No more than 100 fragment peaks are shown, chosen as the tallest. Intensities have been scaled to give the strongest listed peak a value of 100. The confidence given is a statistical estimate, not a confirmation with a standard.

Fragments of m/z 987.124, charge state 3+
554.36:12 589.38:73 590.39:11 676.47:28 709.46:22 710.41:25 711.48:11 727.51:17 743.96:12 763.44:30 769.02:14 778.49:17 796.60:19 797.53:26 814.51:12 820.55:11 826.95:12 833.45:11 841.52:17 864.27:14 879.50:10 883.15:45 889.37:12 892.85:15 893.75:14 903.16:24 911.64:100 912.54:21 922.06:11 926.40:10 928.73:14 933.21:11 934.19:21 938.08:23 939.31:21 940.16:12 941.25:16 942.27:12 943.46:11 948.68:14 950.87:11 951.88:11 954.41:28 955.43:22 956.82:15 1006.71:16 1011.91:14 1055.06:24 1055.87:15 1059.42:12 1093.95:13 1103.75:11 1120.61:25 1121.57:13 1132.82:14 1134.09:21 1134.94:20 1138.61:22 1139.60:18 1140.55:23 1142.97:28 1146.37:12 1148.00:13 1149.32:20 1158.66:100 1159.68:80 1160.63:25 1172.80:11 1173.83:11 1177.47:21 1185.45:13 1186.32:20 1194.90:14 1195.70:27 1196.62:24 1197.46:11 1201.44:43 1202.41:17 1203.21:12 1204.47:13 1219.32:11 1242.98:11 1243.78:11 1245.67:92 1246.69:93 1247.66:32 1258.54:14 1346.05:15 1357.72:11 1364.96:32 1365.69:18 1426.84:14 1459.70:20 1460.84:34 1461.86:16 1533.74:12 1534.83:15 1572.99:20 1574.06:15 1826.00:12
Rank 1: M(ox)VTEWGMSSLGPIQYEQDQSSPFLGR
P(correct): 45%
Close rivals: MVTEWGM(ox)SSLGPIQYEQDQSSPFLGR 40%
Same sequence; the site is what is uncertain.
Protein match: ATP-dependent zinc metalloprotease FtsH (ftsH, Q601M7)
Location: 580-605
Organism: Mesomycoplasma hyopneumoniae
Neutral mass: 2958.350 Da
Peak assignments, taking the likeliest candidate: 589.38: y5 | 590.39: y5 13C | 676.47: y6 | 763.44: y7 | 833.45: b7-H2O | 883.15: y15^2 | 911.64: y16^2 | 1006.71: y9 | 1011.91: y18^2 | 1055.06: y19^2 | 1120.61: y20^2 or b10-H2O | 1138.61: b10 | 1139.60: b10 13C | 1149.32: y21^2 | 1186.32: b21^2 | 1195.70: b11 | 1196.62: b11 13C | 1245.67: y11-H2O | 1246.69: y11-NH3 | 1247.66: y11-NH3 13C | 1364.96: b24^2 | 1426.84: y12 | 1533.74: b14

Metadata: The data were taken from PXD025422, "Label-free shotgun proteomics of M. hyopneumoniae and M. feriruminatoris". Species listed for the study: Mesomycoplasma hyopneumoniae 232 and Mycoplasma feriruminatoris. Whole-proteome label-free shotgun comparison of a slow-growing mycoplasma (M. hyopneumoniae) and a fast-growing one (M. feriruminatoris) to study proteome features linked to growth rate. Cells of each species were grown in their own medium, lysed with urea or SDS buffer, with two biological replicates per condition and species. Sample details: strain: 232; material: cells; medium: Hayflick medium without glucose with 0.5% sodium pyruvate; time: 48 h growth. The protease used was trypsin. The fragmentation method was CID, and the measurements were made on LTQ Orbitrap Velos. MS2 resolution: low (0.5 m/z tolerance).